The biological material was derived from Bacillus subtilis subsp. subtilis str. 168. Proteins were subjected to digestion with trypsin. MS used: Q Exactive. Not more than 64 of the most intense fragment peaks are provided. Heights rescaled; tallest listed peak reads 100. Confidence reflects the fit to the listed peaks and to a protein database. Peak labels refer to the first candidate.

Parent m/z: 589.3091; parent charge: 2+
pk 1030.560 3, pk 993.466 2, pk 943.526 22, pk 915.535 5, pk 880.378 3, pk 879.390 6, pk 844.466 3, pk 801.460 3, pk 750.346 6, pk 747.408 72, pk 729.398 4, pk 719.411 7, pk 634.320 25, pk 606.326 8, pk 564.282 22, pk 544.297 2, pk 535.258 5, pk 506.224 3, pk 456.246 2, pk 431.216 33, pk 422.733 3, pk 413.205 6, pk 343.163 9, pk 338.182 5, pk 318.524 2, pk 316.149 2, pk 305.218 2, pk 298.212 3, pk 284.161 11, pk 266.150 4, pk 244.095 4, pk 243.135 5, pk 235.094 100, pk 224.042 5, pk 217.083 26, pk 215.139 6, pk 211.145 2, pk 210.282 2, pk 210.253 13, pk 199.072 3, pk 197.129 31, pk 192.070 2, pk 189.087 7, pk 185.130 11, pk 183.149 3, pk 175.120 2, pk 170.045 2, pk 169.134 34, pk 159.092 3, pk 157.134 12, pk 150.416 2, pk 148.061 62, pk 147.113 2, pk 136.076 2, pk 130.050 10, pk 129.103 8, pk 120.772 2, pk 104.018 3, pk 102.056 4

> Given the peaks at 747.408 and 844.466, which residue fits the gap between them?
The difference is 97.058, which corresponds to proline (P), residue mass 97.053.

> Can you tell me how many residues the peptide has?
11 residues in total.

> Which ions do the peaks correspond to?
102.056: immonium E; 130.050: y1-H2O; 136.076: immonium Y; 148.061: y1; 169.134: int(PV-CO); 183.149: int(LP-CO); 197.129: int(PV); 211.145: int(LP); 217.083: y2-H2O; 235.094: y2; 244.095: int(DGA); 266.150: int(PVS-H2O); 284.161: int(PVS); 316.149: y3-H2O; 343.163: int(DGAV); 413.205: y4-H2O; 422.733: b8²⁺; 431.216: y4; 535.258: b5; 544.297: y5; 606.326: a6; 634.320: b6; 719.411: a7; 729.398: b7-H2O; 747.408: b7; 844.466: b8; 915.535: a9; 943.526: b9; 1030.560: b10

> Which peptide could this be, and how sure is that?
KYDGAVLPVSE
Match probability: 0.99

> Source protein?
Methionine-binding lipoprotein MetQ (metQ, O32167), residues 264 to 274.

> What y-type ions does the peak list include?
y1, y2, y4 and y5.

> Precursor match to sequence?
Computed m/z 589.3086, giving +0.8 ppm error.

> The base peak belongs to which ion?
Assignment for m/z 235.094: y2, i.e. the last 2 residues (SE), charge 1+.